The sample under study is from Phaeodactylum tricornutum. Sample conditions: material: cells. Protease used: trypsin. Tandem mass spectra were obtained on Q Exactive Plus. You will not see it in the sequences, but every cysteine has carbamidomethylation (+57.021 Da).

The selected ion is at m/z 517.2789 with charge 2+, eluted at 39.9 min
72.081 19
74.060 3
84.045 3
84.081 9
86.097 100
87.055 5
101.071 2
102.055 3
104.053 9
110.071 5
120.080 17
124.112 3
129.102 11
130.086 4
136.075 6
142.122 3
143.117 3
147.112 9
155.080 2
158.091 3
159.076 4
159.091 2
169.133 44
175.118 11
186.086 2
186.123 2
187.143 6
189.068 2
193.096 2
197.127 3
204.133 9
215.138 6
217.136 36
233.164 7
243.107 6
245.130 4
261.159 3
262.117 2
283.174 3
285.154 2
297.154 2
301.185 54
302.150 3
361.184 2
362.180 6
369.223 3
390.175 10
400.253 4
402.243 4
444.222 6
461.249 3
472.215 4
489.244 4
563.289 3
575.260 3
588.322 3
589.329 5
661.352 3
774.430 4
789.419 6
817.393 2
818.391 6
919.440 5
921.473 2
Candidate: IMGANFVPGK 0.99
Mods: none; Molecular formula: C47H76N12O12S; Precursor mass error: +0.6 ppm; Intensity explained: 73%; Protein: Tr-type G domain-containing protein (PTTT1_LOCUS10886, A0A8J9X1A3); Organism: Phaeodactylum tricornutum; Precursor neutral mass: 1032.543 Da
Annotation: 147.112 [y(1)], 204.133 [y(2)], 301.185 [y(3)], 400.253 [y(4)], 789.419 [y(8)], 245.130 [b(2)], 302.150 [b(3)], 129.102 [y(1)-H2O], 130.086 [y(1)-NH3], 186.123 [y(2)-H2O], 283.174 [y(3)-H2O], 217.136 [a(2)], 155.080 [int. PG], 158.091 [int. AN-CO], 169.133 [int. VP-CO], 186.086 [int. AN], 189.068 [int. MG], 197.127 [int. VP], 243.107 [int. GAN], 262.117 [int. NF], 361.184 [int. NFV], 390.175 [int. GANF], 72.081 [immonium V], 84.081 [immonium K-NH3], 86.097 [immonium L/I], 87.055 [immonium N], 104.053 [immonium M], 120.080 [immonium F]